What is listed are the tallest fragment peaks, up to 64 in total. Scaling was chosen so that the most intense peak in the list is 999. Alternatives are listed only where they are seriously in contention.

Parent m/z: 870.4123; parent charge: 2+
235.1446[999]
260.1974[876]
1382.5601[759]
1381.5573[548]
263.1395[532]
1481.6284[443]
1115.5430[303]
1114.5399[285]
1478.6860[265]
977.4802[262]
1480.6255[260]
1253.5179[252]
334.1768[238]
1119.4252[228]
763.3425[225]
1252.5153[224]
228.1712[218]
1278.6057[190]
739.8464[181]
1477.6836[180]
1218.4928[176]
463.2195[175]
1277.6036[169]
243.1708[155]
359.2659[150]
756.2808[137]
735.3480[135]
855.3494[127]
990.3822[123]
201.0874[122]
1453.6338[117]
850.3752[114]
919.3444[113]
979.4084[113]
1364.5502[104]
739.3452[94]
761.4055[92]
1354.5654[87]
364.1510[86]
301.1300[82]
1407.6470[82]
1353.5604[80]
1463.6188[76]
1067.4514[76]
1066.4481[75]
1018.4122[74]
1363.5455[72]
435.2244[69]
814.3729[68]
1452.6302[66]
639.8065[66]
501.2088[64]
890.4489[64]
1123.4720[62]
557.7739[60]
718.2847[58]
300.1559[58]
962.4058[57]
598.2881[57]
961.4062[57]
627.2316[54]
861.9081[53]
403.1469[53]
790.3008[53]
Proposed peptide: YVAEYHSESGEEVKL - 0.99
Calculated monoisotopic mass: 1738.8050 Da | Error: +2.9 ppm | Backbone bonds with an ion: 12 of 14 | From protein: Probable ATP-dependent RNA helicase DDX6 (ddx6, A0AC58HUN9) | Protein positions: 470-484 | Observed mass: 1738.810 Da | Peptide ends: one end was not made by the enzyme | Order not fixed by the main ion series: Y1-V2, K14-L15
Interpreted peaks: 260.1974 y2, 359.2659 y3, 761.4055 y7, 890.4489 y8, 977.4802 y9, 1114.5399 y10, 557.7739 y10++, 1277.6036 y11, 1477.6836 y13, 739.3452 y13++, 263.1395 b2, 334.1768 b3, 463.2195 b4, 763.3425 b6, 850.3752 b7, 979.4084 b8, 1066.4481 b9, 1123.4720 b10, 1252.5153 b11, 1381.5573 b12, 1480.6255 b13, 243.1708 y2-NH3, 961.4062 b8-H2O, 1363.5455 b12-H2O, 235.1446 a2, 435.2244 a4, 735.3480 a6, 1353.5604 a12, 1452.6302 a13, 201.0874 AE internal, 228.1712 VK internal, 300.1559 VAE internal, 301.1300 YH internal, 364.1510 AEY internal, 403.1469 ESGE internal, 501.2088 AEYH internal, 962.4058 b8-H2O isotope, 1067.4514 b9 isotope, 1115.5430 y10 isotope, 1253.5179 b11 isotope, 1278.6057 y11 isotope, 1354.5654 a12 isotope, 1364.5502 b12-H2O isotope, 1382.5601 b12 isotope, 1453.6338 a13 isotope, 1478.6860 y13 isotope, 1481.6284 b13 isotope

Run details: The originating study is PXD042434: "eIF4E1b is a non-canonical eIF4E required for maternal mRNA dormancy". Sampled organism(s): Danio rerio. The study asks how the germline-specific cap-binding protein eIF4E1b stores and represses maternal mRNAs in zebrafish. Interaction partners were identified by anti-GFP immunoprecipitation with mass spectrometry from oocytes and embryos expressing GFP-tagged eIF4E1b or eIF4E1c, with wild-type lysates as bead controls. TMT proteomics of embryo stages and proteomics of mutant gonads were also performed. Digestion was done with trypsin. The technique used to fragment the peptides was HCD.